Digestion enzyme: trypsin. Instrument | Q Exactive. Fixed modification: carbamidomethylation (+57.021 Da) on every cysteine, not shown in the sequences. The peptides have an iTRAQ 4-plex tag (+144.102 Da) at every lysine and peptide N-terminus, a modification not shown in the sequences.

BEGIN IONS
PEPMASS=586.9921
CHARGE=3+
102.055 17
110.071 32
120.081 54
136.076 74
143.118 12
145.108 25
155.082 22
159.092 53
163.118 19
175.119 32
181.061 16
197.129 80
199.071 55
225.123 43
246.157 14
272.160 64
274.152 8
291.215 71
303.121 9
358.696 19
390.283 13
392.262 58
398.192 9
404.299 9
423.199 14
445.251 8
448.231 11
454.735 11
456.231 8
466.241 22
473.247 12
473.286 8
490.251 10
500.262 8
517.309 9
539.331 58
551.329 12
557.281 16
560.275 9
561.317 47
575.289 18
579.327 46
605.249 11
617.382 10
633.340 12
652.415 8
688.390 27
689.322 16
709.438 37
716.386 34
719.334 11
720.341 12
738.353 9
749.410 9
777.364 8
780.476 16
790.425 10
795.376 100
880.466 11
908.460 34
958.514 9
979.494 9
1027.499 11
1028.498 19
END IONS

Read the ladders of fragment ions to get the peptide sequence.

Precursor m/z 586.9921 at 3+ works out to 1757.954 Da neutral mass.

y series (read from the C-terminus; start 19.018, water plus a proton):
y1 291.215: +272.197 = K(+144.10)
y2 392.262: +101.047 = T
y3 539.331: +147.069 = F
y4 652.415: +113.084 = L/I
y5 709.438: +57.023 = G
y6 780.476: +71.038 = A
Beyond the last y ion, up to the whole peptide (MH+): 978.49 = an unresolved gap

b series, read from the N-terminus, starting from a proton (1.007):
b ion 575.289: +574.282 = an unresolved gap
b ion 738.353: +163.064 = Y
b ion 795.376: +57.023 = G
b ion 908.460: +113.084 = L/I
b ion 979.494: +71.034 = A

Reading, N- to C-terminus: [574.282 Da]YGLAAGLFTK (unresolved stretches are given as masses). I and L are not distinguished.

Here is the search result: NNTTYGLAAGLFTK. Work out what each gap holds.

Gap 574.282 -> (+144.10)-NNTT (574.283)
The whole peptide comes to 1757.956 Da, against 1757.954 measured.

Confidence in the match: 99%
Ions assigned:
  795.376 b6+
  136.076 imm(Y)
  291.215 y1+
  392.262 y2+
  539.331 y3+
  120.081 imm(F)
  709.438 y5+
  908.460 b7+
  145.108 intact tag
  575.289 b4+
  557.281 b4-H2O+
  780.476 y6+
  720.341 b5-H2O+
  880.466 a7+
  979.494 b8+
  738.353 b5+
  456.231 b3-H2O+
  652.415 y4+
  777.364 b6-H2O+